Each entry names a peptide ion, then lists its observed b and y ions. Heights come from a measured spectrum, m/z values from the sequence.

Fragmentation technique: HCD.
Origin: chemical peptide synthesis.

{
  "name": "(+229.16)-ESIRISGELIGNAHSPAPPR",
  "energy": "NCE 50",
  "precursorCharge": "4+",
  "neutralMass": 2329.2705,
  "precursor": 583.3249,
  "mz": [175.1190, 269.1608, 272.1717, 358.2186, 359.2128, 369.2245, 440.2616, 446.2448, 458.2767, 486.7874, 537.3143, 551.3087, 559.3289, 607.8508, 624.3464, 664.3928, 692.9035, 715.4300, 749.9250, 761.4053, 946.4854, 1101.6101, 1214.6942, 1384.7998],
  "intensity": [69.0, 2.0, 11.0, 11.0, 15.0, 34.0, 14.0, 16.0, 5.0, 5.0, 100.0, 88.0, 11.0, 29.0, 27.0, 15.0, 20.0, 5.0, 21.0, 5.0, 5.0, 24.0, 7.0, 5.0],
  "assignment": ["y1", "y5 2+", "y2", "b4 2+", "b1", "y3", "y4", "b2", "b6 2+", "b7 2+", "y5", "b8 2+", "b3", "b9 2+", "y6", "b10 2+", "b11 2+", "b4", "b12 2+", "y7", "y9", "b8", "b9", "b11"]
}

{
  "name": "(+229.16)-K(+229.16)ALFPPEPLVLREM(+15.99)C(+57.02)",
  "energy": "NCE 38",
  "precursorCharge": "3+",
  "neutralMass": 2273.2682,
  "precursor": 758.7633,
  "mz": [179.0485, 294.2177, 326.0839, 329.7362, 386.2783, 459.8125, 508.3389, 517.2621, 587.4281, 611.2276, 621.3865, 630.3098, 658.4652, 669.9129, 678.8361, 724.3116, 726.4550, 771.5493, 775.9892, 823.3801, 918.6177, 936.4641, 1033.5168, 1162.5594, 1241.7659, 1259.6123, 1356.6650],
  "intensity": [7.0, 9.0, 2.0, 39.0, 100.0, 95.0, 14.0, 5.0, 14.0, 1.0, 15.0, 1.0, 19.0, 3.0, 12.0, 4.0, 7.0, 32.0, 2.0, 6.0, 29.0, 3.0, 15.0, 2.0, 2.0, 8.0, 4.0],
  "assignment": ["y1", "b1 2+", "y2", "b2 2+", "b3 2+", "b4 2+", "b5 2+", "y8 2+", "b1", "y4", "b7 2+", "y10 2+", "b2", "b8 2+", "y11 2+", "y5", "b9 2+", "b3", "b10 2+", "y6", "b4", "y7", "y8", "y9", "b7", "y10", "y11"]
}

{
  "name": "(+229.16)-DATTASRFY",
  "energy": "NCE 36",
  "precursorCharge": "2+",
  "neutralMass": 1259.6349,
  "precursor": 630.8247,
  "mz": [322.1635, 345.1971, 416.2343, 485.2507, 517.2819, 572.2827, 618.3297, 643.3198, 689.3668, 744.3675, 776.3987, 845.4152, 916.4523],
  "intensity": [4.0, 51.0, 19.0, 4.0, 25.0, 9.0, 41.0, 11.0, 57.0, 18.0, 99.0, 19.0, 100.0],
  "assignment": ["y5 2+", "b1", "b2", "y3", "b3", "y4", "b4", "y5", "b5", "y6", "b6", "y7", "y8"]
}

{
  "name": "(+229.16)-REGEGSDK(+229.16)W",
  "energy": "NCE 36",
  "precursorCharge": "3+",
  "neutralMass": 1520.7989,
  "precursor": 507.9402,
  "mz": [193.6393, 205.0972, 258.1606, 286.6713, 351.1926, 379.7034, 386.2713, 423.2194, 480.7328, 515.3139, 562.3550, 659.3618, 677.3820, 701.3780, 758.3994, 764.4140, 821.4355, 845.4315, 960.4584, 1007.4995, 1136.5421],
  "intensity": [4.0, 11.0, 6.0, 3.0, 14.0, 7.0, 4.0, 6.0, 100.0, 2.0, 61.0, 7.0, 18.0, 5.0, 3.0, 13.0, 23.0, 2.0, 32.0, 6.0, 5.0],
  "assignment": ["b1 2+", "y1", "b2 2+", "b3 2+", "b4 2+", "b5 2+", "b1", "b6 2+", "b7 2+", "b2", "y2", "b8 2+", "y3", "b4", "b5", "y4", "y5", "b6", "b7", "y7", "y8"]
}

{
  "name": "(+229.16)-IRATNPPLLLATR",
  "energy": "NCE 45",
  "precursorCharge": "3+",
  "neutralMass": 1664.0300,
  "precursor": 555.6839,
  "mz": [175.1190, 250.1813, 276.1666, 336.2237, 343.2543, 347.2037, 393.2452, 440.7844, 441.7716, 460.2878, 490.2979, 546.8400, 570.3925, 573.3719, 603.3820, 671.4402, 686.4559, 783.5087, 785.4831, 880.5615, 882.5359, 994.6044, 1092.6727, 1095.6521, 1166.6892],
  "intensity": [77.0, 22.0, 11.0, 8.0, 27.0, 25.0, 73.0, 8.0, 100.0, 41.0, 54.0, 77.0, 4.0, 50.0, 30.0, 11.0, 38.0, 86.0, 52.0, 43.0, 4.0, 4.0, 7.0, 5.0, 5.0],
  "assignment": ["y1", "b2 2+", "y2", "b4 2+", "b1", "y3", "b5 2+", "y8 2+", "b6 2+", "y4", "b7 2+", "b8 2+", "b3", "y5", "b9 2+", "b4", "y6", "y7", "b5", "y8", "b6", "y9", "b8", "y10", "y11"]
}

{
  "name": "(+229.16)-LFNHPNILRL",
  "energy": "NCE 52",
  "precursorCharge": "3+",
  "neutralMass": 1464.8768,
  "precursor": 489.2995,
  "mz": [132.1019, 288.2030, 343.2543, 401.2871, 490.3227, 514.3712, 604.3656, 628.4141, 725.4669, 741.4245],
  "intensity": [8.2, 20.4, 100.0, 20.4, 46.9, 6.1, 26.5, 14.3, 8.2, 2.0],
  "assignment": ["y1", "y2", "b1", "y3", "b2", "y4", "b3", "y5", "y6", "b4"]
}

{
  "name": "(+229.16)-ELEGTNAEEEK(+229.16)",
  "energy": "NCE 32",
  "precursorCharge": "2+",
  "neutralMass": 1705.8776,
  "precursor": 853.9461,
  "mz": [359.2128, 376.2757, 472.2969, 505.3183, 601.3395, 634.3609, 658.3609, 674.8433, 759.4086, 763.4035, 834.4406, 873.4515, 944.4886, 948.4836, 1049.5312, 1073.5312, 1106.5527, 1202.5739, 1235.5953, 1331.6165, 1348.6793],
  "intensity": [97.0, 76.0, 63.0, 58.0, 99.0, 53.0, 21.0, 5.0, 28.0, 36.0, 32.0, 33.0, 29.0, 36.0, 16.0, 42.0, 100.0, 42.0, 53.0, 40.0, 62.0],
  "assignment": ["b1", "y1", "b2", "y2", "b3", "y3", "b4", "y10 2+", "b5", "y4", "y5", "b6", "b7", "y6", "y7", "b8", "y8", "b9", "y9", "b10", "y10"]
}

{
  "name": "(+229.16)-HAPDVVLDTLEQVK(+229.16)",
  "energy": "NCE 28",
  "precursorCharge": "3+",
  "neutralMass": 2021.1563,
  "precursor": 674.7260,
  "mz": [302.2050, 325.6766, 366.7263, 367.2291, 375.2108, 376.2757, 423.2683, 424.7450, 438.2662, 473.7922, 475.3441, 481.2870, 538.8005, 589.3243, 603.4027, 645.8664, 650.3459, 710.3877, 732.4453, 749.4144, 774.4170, 823.9512, 845.5294, 848.4828, 946.5771, 961.5668, 1061.6040, 1076.5938, 1174.6881, 1177.6415, 1290.7255, 1419.7681],
  "intensity": [4.7, 9.3, 2.3, 4.7, 40.7, 100.0, 1.2, 59.3, 9.3, 1.2, 58.2, 23.3, 53.5, 82.6, 57.0, 8.1, 7.0, 37.2, 82.6, 18.6, 29.1, 10.5, 16.3, 30.2, 7.0, 15.1, 11.6, 10.5, 3.5, 4.7, 3.5, 2.3],
  "assignment": ["y3 2+", "b4 2+", "y4 2+", "b1", "b5 2+", "y1", "y5 2+", "b6 2+", "b2", "y6 2+", "y2", "b7 2+", "b8 2+", "b9 2+", "y3", "b10 2+", "b4", "b11 2+", "y4", "b5", "b12 2+", "b13 2+", "y5", "b6", "y6", "b7", "y7", "b8", "y8", "b9", "b10", "b11"]
}

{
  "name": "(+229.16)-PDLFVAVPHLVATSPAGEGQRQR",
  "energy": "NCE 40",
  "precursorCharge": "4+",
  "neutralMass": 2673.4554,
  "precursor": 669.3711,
  "mz": [175.1190, 303.1775, 322.6830, 442.2499, 459.2786, 499.7599, 536.2852, 543.2759, 555.3340, 568.6360, 593.7998, 603.3477, 629.3184, 644.3587, 659.8896, 678.8525, 702.4024, 735.3946, 801.4708, 803.9241, 830.4227, 852.4504, 872.5079, 971.5764, 998.5126, 1085.5447, 1186.5923, 1257.6294, 1356.6979],
  "intensity": [20.0, 4.0, 7.0, 29.0, 2.0, 11.0, 4.0, 8.0, 29.0, 3.0, 14.0, 8.0, 44.0, 9.0, 3.0, 78.0, 74.0, 64.0, 68.0, 19.0, 3.0, 36.0, 100.0, 39.0, 9.0, 6.0, 4.0, 6.0, 4.0],
  "assignment": ["y1", "y2", "y5 2+", "b2", "y3", "y9 2+", "y15 3+", "y10 2+", "b3", "y16 3+", "y11 2+", "b9 2+", "y12 2+", "y5", "b10 2+", "y13 2+", "b4", "y14 2+", "b5", "y15 2+", "y7", "y16 2+", "b6", "b7", "y9", "y10", "y11", "y12", "y13"]
}

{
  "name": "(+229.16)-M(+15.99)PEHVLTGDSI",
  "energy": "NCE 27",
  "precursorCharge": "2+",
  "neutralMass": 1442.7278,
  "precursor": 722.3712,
  "mz": [110.0706, 219.1339, 377.2056, 420.2178, 421.2243, 476.7598, 492.2300, 527.2836, 555.7944, 603.3010, 605.3141, 613.3079, 656.8239, 740.3599, 839.4283, 841.4414, 952.5123, 1067.5367],
  "intensity": [2.0, 7.0, 12.0, 58.0, 7.0, 50.0, 36.0, 46.0, 11.0, 7.0, 32.0, 100.0, 60.0, 26.0, 41.0, 5.0, 32.0, 4.0],
  "assignment": ["imm. H", "y2", "b1", "b5 2+", "y8 2+", "b6 2+", "y5", "b7 2+", "b8 2+", "b3", "y6", "b9 2+", "b10 2+", "b4", "b5", "y8", "b6", "y10"]
}